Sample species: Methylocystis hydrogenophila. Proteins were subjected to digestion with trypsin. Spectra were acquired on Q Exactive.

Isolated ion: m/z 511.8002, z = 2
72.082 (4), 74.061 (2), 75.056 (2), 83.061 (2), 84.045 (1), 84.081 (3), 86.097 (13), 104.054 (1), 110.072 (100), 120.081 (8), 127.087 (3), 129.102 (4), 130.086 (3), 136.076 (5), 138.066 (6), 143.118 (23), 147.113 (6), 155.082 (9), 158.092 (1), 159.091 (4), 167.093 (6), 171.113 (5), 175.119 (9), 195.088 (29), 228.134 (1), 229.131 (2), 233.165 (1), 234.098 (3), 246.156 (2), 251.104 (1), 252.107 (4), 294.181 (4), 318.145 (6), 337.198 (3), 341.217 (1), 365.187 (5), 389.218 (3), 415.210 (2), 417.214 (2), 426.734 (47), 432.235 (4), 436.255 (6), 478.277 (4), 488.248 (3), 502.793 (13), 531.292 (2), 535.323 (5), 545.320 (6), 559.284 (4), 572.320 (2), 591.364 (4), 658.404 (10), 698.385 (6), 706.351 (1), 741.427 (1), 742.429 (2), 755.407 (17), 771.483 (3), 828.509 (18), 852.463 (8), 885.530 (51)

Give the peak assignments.
86.097 = imm(L/I); 110.072 = imm(H); 143.118 = internal GL-CO; 158.092 = y1-NH3; 159.091 = imm(W); 167.093 = a2; 171.113 = internal GL; 175.119 = y1; 195.088 = b2; 228.134 = internal GGL; 229.131 = y2-NH3; 234.098 = b3-H2O; 246.156 = y2; 252.107 = b3; 341.217 = internal GGLL; 415.210 = y3-NH3; 432.235 = y3; 478.277 = b5; 502.793 = precursor-H2O++; 545.320 = y4; 591.364 = b6; 658.404 = y5; 771.483 = y6; 828.509 = y7; 885.530 = y8

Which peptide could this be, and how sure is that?
HGGLLLWAR
Confidence: 99%

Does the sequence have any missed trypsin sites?
No missed sites.